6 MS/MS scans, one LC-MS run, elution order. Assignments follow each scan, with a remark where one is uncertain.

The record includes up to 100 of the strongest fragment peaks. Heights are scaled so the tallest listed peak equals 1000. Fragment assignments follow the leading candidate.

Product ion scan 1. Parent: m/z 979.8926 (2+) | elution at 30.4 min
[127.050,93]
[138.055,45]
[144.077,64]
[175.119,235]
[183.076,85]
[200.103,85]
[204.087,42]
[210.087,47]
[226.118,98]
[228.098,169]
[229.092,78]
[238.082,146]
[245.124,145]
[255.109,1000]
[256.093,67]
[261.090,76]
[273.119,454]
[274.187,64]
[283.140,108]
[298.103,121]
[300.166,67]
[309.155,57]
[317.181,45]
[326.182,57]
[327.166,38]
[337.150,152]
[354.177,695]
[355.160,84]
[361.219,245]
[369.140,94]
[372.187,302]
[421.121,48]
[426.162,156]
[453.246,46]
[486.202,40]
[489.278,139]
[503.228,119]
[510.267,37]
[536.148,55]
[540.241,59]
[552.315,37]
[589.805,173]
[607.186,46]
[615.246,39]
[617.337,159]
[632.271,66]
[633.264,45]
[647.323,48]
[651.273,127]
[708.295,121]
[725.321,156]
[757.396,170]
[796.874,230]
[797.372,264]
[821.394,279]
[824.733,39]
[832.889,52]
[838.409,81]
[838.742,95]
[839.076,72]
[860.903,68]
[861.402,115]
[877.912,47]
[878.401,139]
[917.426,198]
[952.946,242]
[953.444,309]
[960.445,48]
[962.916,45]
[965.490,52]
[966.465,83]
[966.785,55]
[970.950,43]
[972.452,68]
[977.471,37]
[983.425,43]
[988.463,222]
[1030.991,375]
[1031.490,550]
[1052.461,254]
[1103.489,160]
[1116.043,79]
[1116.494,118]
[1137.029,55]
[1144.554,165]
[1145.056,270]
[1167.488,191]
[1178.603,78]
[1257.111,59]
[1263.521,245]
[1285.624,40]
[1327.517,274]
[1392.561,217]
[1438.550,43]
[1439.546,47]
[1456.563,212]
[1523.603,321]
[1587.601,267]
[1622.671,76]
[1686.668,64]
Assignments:
m/z 175.12: y1 +R
m/z 274.19: y2 +V
m/z 361.22: y3 +S
m/z 489.28: y4 +Q
m/z 617.34: y5 +Q
m/z 821.39: y7 +GM(+15.99)
m/z 1052.46: y9 +AC(+57.02)
m/z 1167.49: y10 +D
m/z 1327.52: y11 +C(+57.02)
m/z 1456.56: y12 +E
m/z 1587.60: y13 +M
m/z 1686.67: y14 +V
m/z 273.12: b2 +(+57.02)-NT
m/z 372.19: b3 +V
m/z 503.23: b4 +M
m/z 632.27: b5 +E
m/z 757.40: y7-CH4SO
m/z 917.43: y8-CH4SO
m/z 988.46: y9-CH4SO
m/z 1103.49: y10-CH4SO
m/z 1263.52: y11-CH4SO
m/z 1392.56: y12-CH4SO
m/z 1438.55: y12-H2O
m/z 1439.55: y12-NH3
m/z 1523.60: y13-CH4SO
m/z 1622.67: y14-CH4SO
m/z 255.11: b2-H2O
m/z 256.09: b2-NH3
m/z 354.18: b3-H2O
m/z 355.16: b3-NH3
m/z 486.20: b4-NH3
m/z 615.25: b5-NH3
m/z 144.08: a1
m/z 245.12: a2
m/z 421.12: internal MEC(+57.02)
m/z 536.15: internal MEC(+57.02)D
Ranking:
* (+57.02)-NTVMEC(+57.02)DAC(+57.02)GM(+15.99)QQSVR: low, 60%

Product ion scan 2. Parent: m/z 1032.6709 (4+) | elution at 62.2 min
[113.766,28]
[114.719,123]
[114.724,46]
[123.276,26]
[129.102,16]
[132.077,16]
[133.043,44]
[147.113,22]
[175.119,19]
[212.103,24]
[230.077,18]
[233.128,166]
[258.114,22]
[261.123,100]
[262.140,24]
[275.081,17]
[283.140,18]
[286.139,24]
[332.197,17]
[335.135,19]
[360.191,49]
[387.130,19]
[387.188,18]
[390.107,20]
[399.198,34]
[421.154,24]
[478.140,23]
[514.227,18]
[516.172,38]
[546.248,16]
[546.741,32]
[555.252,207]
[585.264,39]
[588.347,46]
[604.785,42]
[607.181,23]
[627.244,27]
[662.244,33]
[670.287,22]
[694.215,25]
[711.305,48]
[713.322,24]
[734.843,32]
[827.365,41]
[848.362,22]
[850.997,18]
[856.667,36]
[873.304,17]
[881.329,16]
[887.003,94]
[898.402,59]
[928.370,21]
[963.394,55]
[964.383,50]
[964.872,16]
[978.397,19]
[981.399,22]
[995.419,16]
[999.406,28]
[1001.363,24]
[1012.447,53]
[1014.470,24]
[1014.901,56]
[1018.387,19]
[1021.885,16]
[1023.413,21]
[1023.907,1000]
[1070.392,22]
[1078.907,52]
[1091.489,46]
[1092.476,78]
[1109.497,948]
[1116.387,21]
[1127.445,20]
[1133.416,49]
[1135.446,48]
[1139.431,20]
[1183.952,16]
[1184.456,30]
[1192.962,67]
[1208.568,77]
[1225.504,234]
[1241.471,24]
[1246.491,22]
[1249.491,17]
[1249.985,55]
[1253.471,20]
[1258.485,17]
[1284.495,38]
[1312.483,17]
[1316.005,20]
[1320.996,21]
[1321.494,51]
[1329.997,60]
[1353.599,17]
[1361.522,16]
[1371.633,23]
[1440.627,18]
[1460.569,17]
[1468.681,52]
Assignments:
m/z 147.11: y1 +K
m/z 262.14: y2 +D
m/z 399.20: y3 +H
m/z 514.23: y4 +D
m/z 585.26: y5 +A
m/z 713.32: y6 +Q
m/z 827.37: y7 +N
m/z 898.40: y8 +A
m/z 1012.45: y9 +N
m/z 1109.50: y10 +P
m/z 555.25: y10^2
m/z 1208.57: y11 +V
m/z 604.79: y11^2
m/z 1371.63: y12 +Y
m/z 1468.68: y13 +P
m/z 734.84: y13^2
m/z 286.14: b3 +IGD
m/z 387.19: b4 +T
m/z 662.24: b6 +C(+57.02)D
m/z 1018.39: b9 +NNQ
m/z 1133.42: b10 +D
m/z 1246.49: b11 +I
m/z 1361.52: b12 +D
m/z 964.38: b17^2
m/z 1021.89: b18^2 +N(+0.98)
m/z 1078.91: b19^2 +N
m/z 1135.45: b20^2 +L
m/z 1192.96: b21^2 +D
m/z 1249.99: b22^2 +N
m/z 1330.00: b23^2 +C(+57.02)
m/z 129.10: y1-H2O
m/z 995.42: y9-NH3
m/z 1091.49: y10-H2O
m/z 1092.48: y10-NH3
m/z 546.25: y10-H2O^2
m/z 546.74: y10-NH3^2
m/z 873.30: b8-NH3
m/z 1001.36: b9-NH3
m/z 1116.39: b10-NH3
m/z 1070.39: b19-NH3^2
m/z 1183.95: b21-H2O^2
m/z 1184.46: b21-NH3^2
m/z 1241.47: b22-NH3^2
m/z 1321.00: b23-H2O^2
m/z 1321.49: b23-NH3^2
m/z 212.10: internal PN
m/z 230.08: internal DN
m/z 233.13: internal PY-CO
m/z 261.12: internal PY
m/z 275.08: internal NC(+57.02)
m/z 283.14: internal PNA
m/z 360.19: internal PYV
m/z 390.11: internal C(+57.02)DN
m/z 421.15: internal C(+57.02)PY
m/z 133.04: imm. C(cam)
Ranking:
* IGDTC(+57.02)DNNQDIDEDGHQN(+0.98)NLDNC(+57.02)PYVPNANQADHDK with an M+1 precursor: fairly high, 90%

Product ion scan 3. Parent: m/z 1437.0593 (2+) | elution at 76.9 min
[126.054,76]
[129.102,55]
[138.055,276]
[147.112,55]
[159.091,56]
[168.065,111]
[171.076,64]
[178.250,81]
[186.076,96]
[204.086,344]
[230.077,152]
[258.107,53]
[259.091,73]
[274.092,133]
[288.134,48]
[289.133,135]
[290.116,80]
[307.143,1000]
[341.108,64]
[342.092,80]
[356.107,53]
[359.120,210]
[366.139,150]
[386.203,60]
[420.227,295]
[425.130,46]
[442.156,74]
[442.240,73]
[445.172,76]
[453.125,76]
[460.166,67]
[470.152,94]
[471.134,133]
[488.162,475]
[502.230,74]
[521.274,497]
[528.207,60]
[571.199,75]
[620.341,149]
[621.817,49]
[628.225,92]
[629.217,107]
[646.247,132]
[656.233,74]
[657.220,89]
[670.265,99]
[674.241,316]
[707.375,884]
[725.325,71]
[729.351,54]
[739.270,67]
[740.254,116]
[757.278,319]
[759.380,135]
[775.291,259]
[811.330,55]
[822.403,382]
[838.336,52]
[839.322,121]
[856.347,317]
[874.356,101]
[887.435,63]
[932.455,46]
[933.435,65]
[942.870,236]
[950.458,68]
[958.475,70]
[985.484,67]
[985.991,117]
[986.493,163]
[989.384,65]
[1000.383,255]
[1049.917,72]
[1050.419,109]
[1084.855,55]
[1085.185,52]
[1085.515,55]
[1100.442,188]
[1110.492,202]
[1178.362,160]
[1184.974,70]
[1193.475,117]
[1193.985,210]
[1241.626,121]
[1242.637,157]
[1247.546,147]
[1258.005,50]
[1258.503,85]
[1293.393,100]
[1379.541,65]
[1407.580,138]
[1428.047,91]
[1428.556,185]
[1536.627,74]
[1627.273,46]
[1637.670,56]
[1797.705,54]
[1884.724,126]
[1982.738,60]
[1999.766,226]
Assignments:
m/z 147.11: y1 +K
m/z 307.14: y2 +C(+57.02)
m/z 420.23: y3 +I
m/z 521.27: y4 +T
m/z 620.34: y5 +V
m/z 707.38: y6 +S
m/z 822.40: y7 +N(+0.98)
m/z 950.46: y8 +Q
m/z 1110.49: y9 +C(+57.02)
m/z 1247.55: y10 +H
m/z 1407.58: y11 +C(+57.02)
m/z 1536.63: y12 +E
m/z 1637.67: y13 +T
m/z 1797.71: y14 +C(+57.02)
m/z 1884.72: y15 +S
m/z 942.87: y15^2
m/z 1999.77: y16 +D
m/z 1000.38: y16^2
m/z 1049.92: y17^2 +V
m/z 1100.44: y18^2 +T
m/z 1193.48: y19^2 +W
m/z 1258.01: y20^2 +E
m/z 1379.54: y22^2 +NE
m/z 230.08: b2 +N(+0.98)N
m/z 359.12: b3 +E
m/z 488.16: b4 +E
m/z 674.24: b5 +W
m/z 775.29: b6 +T
m/z 874.36: b7 +V
m/z 989.38: b8 +D
m/z 129.10: y1-H2O
m/z 289.13: y2-H2O
m/z 290.12: y2-NH3
m/z 932.46: y8-H2O
m/z 933.44: y8-NH3
m/z 1982.74: y16-NH3
m/z 1184.97: y19-NH3^2
m/z 341.11: b3-H2O
m/z 342.09: b3-NH3
m/z 470.15: b4-H2O
m/z 471.13: b4-NH3
m/z 656.23: b5-H2O
m/z 657.22: b5-NH3
m/z 757.28: b6-H2O
m/z 856.35: b7-H2O
m/z 460.17: a4
m/z 646.25: a5
m/z 1428.05: precursor-H2O^2
m/z 1428.56: precursor-NH3^2
m/z 259.09: internal EE
m/z 288.13: internal WT
m/z 445.17: internal EEW
m/z 502.23: internal WTVD
m/z 159.09: imm. W
m/z 1050.42: y17^2+i
m/z 1193.99: y19^2+i
m/z 1258.50: y20^2+i
Ranking:
* N(+0.98)NEEWTVDSC(+57.02)TEC(+57.02)HC(+57.02)QN(+0.98)SVTIC(+57.02)K: fairly high, 90%
* NN(+0.98)EEWTVDSC(+57.02)TEC(+57.02)HC(+57.02)QN(+0.98)SVTIC(+57.02)K: very low, 10%

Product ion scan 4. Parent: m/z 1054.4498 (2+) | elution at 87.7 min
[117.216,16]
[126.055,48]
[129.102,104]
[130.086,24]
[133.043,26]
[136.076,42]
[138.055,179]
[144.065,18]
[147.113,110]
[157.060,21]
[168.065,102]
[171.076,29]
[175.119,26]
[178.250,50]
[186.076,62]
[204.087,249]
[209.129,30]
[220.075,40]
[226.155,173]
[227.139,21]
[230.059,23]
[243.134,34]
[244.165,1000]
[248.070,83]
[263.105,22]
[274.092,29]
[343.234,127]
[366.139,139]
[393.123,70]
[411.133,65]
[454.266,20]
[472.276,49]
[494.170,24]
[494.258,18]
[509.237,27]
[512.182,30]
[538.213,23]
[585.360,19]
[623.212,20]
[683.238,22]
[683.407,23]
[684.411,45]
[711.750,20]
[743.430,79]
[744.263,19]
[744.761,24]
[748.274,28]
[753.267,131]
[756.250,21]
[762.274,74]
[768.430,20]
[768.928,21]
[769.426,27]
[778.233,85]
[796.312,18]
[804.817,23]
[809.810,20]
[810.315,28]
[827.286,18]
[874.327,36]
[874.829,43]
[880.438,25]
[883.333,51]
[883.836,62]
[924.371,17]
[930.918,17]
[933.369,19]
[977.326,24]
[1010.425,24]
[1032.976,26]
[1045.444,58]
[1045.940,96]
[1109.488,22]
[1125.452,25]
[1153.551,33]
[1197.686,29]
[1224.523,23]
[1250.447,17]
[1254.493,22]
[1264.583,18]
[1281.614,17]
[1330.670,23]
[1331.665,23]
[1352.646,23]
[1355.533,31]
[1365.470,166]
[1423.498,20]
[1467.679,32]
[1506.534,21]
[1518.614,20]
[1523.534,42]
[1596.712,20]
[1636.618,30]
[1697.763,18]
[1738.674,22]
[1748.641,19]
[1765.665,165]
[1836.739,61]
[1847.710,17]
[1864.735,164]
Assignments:
m/z 147.11: y1 +K
m/z 244.17: y2 +P
m/z 343.23: y3 +V
m/z 472.28: y4 +E
m/z 585.36: y5 +I
m/z 743.43: y7 +GT
m/z 880.44: y8 +D(+21.98)
m/z 1153.55: y10 +C(+57.02)I
m/z 1281.61: y11 +Q
m/z 1352.65: y12 +A
m/z 1467.68: y13 +D
m/z 1596.71: y14 +E
m/z 1697.76: y15 +T
m/z 930.92: y16^2 +Y
m/z 248.07: b2 +C(+57.02)S
m/z 411.13: b3 +Y
m/z 512.18: b4 +T
m/z 756.25: b6 +ED
m/z 827.29: b7 +A
m/z 1365.47: b11
m/z 1523.53: b13 +GT
m/z 1636.62: b14 +I
m/z 1765.67: b15 +E
m/z 1864.74: b16 +V
m/z 129.10: y1-H2O
m/z 130.09: y1-NH3
m/z 226.16: y2-H2O
m/z 227.14: y2-NH3
m/z 454.27: y4-H2O
m/z 1264.58: y11-NH3
m/z 230.06: b2-H2O
m/z 393.12: b3-H2O
m/z 494.17: b4-H2O
m/z 623.21: b5-H2O
m/z 1748.64: b15-NH3
m/z 1847.71: b16-NH3
m/z 133.04: a1
m/z 220.08: a2
m/z 1836.74: a16
m/z 1045.44: precursor-H2O^2
m/z 1045.94: precursor-NH3^2
m/z 243.13: internal IE
m/z 136.08: imm. Y
Ranking:
* C(+57.02)SYTEDAQC(+57.02)IDGTIEVPK with a sodium ion in place of a proton (+21.982 Da) (unlocalised): fairly high, 90%

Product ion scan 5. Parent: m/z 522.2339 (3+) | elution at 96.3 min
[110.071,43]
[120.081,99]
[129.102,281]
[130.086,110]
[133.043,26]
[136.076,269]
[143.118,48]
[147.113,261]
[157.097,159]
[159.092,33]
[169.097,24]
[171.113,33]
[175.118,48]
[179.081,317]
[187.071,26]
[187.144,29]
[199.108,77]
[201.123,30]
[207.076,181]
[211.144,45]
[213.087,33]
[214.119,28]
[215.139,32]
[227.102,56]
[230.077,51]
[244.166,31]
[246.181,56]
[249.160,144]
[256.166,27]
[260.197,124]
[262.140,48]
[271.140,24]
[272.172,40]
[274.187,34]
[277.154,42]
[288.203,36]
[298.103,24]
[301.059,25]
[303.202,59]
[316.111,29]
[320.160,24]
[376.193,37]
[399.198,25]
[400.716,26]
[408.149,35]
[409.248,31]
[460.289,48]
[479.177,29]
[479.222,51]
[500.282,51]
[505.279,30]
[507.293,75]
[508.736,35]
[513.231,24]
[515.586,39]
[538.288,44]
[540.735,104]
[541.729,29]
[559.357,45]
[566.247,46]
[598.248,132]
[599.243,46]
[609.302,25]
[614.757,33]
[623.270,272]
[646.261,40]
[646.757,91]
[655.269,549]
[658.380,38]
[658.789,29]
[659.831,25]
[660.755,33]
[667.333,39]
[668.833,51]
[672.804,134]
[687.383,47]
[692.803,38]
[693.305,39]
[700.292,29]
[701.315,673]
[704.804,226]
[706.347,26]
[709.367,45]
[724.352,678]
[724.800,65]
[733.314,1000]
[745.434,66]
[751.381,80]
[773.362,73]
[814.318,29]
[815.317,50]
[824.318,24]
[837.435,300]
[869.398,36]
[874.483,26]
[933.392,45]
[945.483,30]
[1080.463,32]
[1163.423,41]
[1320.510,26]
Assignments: none made
Ranking: not identified

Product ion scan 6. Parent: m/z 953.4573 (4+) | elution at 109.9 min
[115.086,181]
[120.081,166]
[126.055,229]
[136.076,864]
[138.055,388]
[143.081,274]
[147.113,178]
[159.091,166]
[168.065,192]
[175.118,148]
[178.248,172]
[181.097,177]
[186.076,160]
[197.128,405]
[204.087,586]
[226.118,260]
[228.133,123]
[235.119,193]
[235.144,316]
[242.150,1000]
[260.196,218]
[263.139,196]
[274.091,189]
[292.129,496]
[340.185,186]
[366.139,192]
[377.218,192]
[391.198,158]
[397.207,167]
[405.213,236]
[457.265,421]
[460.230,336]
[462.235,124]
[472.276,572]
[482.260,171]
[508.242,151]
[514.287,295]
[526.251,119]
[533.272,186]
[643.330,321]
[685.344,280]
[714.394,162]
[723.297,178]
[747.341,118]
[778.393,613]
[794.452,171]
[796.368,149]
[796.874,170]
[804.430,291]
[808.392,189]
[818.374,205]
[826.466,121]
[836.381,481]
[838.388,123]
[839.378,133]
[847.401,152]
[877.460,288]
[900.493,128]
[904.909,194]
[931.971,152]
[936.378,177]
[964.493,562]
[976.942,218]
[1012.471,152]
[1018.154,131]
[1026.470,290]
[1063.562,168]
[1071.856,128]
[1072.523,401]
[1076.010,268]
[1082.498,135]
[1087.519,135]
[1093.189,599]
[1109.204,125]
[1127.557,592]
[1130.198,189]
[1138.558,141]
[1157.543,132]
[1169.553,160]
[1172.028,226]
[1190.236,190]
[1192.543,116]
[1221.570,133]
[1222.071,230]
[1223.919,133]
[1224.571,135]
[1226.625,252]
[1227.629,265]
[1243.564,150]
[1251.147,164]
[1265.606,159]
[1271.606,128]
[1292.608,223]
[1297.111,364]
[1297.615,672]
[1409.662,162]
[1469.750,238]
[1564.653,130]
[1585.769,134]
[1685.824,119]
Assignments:
m/z 147.11: y1 +K
m/z 260.20: y2 +L
m/z 778.39: y6
m/z 877.46: y7 +V
m/z 964.49: y8 +S
m/z 1127.56: y9 +Y
m/z 1226.63: y10 +V
m/z 1469.75: y13 +SGV
m/z 1685.82: y15 +TD
m/z 1297.11: y23^2
m/z 1409.66: y25^2 +PQ
m/z 1018.15: y27^3 +PH
m/z 1093.19: y29^3 +PQ
m/z 1190.24: y31^3 +YQ
m/z 143.08: b2 +AA
m/z 242.15: b3 +V
m/z 405.21: b4 +Y
m/z 533.27: b5 +Q
m/z 1292.61: b24^2
m/z 714.39: y6-CH4SO
m/z 900.49: y8-CH4SO
m/z 1063.56: y9-CH4SO
m/z 1072.52: b10-NH3
m/z 115.09: a2
m/z 377.22: a4
m/z 391.20: internal VYQ
m/z 460.23: internal PQPH
m/z 462.24: internal AVYQ
m/z 685.34: internal PQPHPQ
m/z 136.08: imm. Y
m/z 159.09: imm. W
m/z 1227.63: y10+i
m/z 1297.62: y23^2+i
Ranking:
* AAVYQPQPHPQPPPYGHC(+57.02)VTDSGVVYSVGM(+15.99)QWLK with an M+1 precursor: medium, 80%
* AAVYQPQ(+0.98)PHPQPPPYGHC(+57.02)VTDSGVVYSVGM(+15.99)QWLK: very low, 5%

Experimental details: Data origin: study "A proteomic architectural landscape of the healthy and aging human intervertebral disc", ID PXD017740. Taxonomy: Homo sapiens. The peptides come from proteins digested with trypsin. Fragmentation by HCD; spectra measured on Orbitrap Fusion Lumos.